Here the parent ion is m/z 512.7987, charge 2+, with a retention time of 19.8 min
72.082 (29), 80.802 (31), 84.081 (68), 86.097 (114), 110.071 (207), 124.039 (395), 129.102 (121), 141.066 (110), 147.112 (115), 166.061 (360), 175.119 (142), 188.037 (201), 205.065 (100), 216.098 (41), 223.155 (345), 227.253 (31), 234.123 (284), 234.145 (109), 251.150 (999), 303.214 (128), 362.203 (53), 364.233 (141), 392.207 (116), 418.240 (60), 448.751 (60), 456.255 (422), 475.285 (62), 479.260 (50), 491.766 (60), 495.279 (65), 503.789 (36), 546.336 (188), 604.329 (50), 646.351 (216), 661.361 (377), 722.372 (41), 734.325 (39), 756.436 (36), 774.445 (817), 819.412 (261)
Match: LHLDKDRK (confidence 99%)
Calculated mass: 1023.5825 Da | Explained intensity: 60% | Order taken from the database: none
Peaks accounted for: 147.112 (y_1), 303.214 (y_2), 418.240 (y_3), 546.336 (y_4), 661.361 (y_5), 774.445 (y_6), 456.255 (y_7++), 251.150 (b_2), 364.233 (b_3), 479.260 (b_4), 129.102 (y_1-H2O), 756.436 (y_6-H2O), 223.155 (a_2), 503.789 (p-H2O++), 84.081 (K-NH3 immonium), 86.097 (L/I immonium), 110.071 (H immonium)

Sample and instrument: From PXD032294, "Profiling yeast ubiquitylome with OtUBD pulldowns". This sample is of Saccharomyces cerevisiae origin. Sample conditions: material: whole cell lysate, affinity pulldown eluate; medium: YPD; time: mid-exponential phase. The sample was digested using trypsin. Mass spectrometer: Q Exactive.